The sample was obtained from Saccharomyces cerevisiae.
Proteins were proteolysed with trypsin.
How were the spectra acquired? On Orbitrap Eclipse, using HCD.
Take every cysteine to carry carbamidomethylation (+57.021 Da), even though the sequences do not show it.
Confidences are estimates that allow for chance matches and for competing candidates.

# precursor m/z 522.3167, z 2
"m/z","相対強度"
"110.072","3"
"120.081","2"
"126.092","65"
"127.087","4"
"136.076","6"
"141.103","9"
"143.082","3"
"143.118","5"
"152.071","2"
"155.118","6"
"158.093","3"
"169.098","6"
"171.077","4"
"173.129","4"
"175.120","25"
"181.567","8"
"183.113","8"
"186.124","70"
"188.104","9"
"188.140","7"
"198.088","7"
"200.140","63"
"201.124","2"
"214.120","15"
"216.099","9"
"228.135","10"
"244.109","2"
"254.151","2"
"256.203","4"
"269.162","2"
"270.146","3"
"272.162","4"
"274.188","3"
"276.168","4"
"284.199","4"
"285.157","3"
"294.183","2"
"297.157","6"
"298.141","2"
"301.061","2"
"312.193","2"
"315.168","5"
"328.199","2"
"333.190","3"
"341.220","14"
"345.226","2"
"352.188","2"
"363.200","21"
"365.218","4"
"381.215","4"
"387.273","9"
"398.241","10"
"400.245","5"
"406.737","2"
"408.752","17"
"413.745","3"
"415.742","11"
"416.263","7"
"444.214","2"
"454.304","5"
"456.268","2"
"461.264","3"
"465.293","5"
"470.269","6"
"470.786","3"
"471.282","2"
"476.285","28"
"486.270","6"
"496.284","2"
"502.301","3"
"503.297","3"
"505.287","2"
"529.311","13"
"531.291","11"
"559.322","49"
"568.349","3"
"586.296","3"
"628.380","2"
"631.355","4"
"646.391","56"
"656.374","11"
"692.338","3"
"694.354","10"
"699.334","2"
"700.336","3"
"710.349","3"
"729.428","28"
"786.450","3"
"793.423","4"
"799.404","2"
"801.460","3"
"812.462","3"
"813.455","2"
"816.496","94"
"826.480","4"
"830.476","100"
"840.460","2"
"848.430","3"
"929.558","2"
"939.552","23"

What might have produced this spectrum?
NIK(ac)K(ac)LSTR
Conf.: probable, 90%

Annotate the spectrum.
m/z 126.092: imm K(ac)-17
m/z 143.118: imm K(ac)
m/z 158.093: y1-17
m/z 175.120: y1
m/z 200.140: a2
m/z 228.135: b2
m/z 276.168: y2
m/z 341.220: b5^2
m/z 363.200: y3
m/z 381.215: b3-17
m/z 398.241: b3
m/z 408.752: y6^2
m/z 454.304: int IK(ac)K(ac)
m/z 465.293: y7^2
m/z 476.285: y4
m/z 568.349: b4
m/z 628.380: y5-18
m/z 646.391: y5
m/z 816.496: y6

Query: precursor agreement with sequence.
m/z (calc) = 522.3140; error = +5.1 ppm.

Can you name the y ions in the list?
y1, y2, y3, y4, y5, y6 and y7.